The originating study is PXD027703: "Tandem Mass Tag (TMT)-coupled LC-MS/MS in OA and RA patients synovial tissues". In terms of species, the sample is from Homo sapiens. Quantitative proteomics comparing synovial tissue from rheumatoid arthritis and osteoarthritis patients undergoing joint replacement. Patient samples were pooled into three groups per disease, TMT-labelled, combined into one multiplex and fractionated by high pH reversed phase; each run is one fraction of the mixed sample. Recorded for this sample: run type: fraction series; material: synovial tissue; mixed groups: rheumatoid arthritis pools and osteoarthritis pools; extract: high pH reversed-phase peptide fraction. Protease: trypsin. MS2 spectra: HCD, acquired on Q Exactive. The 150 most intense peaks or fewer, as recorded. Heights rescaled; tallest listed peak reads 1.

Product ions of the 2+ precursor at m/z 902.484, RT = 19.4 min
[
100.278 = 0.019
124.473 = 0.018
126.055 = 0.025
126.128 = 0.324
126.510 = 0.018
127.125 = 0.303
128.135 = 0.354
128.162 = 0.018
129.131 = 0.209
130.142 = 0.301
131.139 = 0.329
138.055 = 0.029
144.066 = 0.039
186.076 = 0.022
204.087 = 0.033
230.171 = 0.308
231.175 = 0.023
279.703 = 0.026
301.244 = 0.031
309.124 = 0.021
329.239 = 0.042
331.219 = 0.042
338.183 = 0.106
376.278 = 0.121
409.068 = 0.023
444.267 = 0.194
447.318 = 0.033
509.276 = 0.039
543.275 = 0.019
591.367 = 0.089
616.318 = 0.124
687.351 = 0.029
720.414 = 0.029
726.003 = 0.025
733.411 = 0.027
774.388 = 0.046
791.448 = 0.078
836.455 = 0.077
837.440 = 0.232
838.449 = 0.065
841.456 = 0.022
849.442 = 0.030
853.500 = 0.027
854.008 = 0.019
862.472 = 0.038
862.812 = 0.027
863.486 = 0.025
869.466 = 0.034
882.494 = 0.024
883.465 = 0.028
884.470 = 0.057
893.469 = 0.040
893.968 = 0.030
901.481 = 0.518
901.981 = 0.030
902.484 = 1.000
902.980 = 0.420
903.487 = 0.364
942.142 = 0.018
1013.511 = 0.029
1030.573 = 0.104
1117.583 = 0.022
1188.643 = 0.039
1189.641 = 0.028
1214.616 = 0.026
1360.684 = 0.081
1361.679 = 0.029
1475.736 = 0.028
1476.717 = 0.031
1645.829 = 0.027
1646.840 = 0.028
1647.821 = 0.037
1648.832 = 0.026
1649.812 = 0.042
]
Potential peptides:
1. [TMT6plex]-VN[Deamidated]GDASPAAAESGAK[TMT6plex] (almost certain, 99%)
Chemical formula: C70[13C]8H128N18[15N]2O28; Calculated mass: 1802.9416 Da; Intensity explained: 72%; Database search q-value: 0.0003; Protein match: Myristoylated alanine-rich C-kinase substrate (MARCKS, P29966); Protein positions: 41-55; Species: Homo sapiens; Precursor neutral mass: 1802.953 Da; Residues the ladder does not order: G3-D4, P7-A8, S12-G13
Marked peaks: 126.128 reporter; 127.125 reporter; 128.135 reporter; 129.131 reporter; 130.142 reporter; 131.139 reporter; 230.171 tag ion; 231.175 tag ion isotope; 301.244 a1; 329.239 b1; 376.278 y1; 444.267 b2; 447.318 y2; 591.367 y4; 616.318 b4; 687.351 b5; 720.414 y5; 774.388 b6; 791.448 y6; 862.472 y7; 893.469 precursor-18(2+); 893.968 precursor-18(2+) isotope; 902.484 precursor(2+); 902.980 precursor(2+) isotope; 903.487 precursor(2+) 2nd isotope; 1013.511 b9; 1030.573 y9; 1117.583 y10; 1188.643 y11; 1189.641 y11 isotope; 1360.684 y13; 1361.679 y13 isotope; 1475.736 y14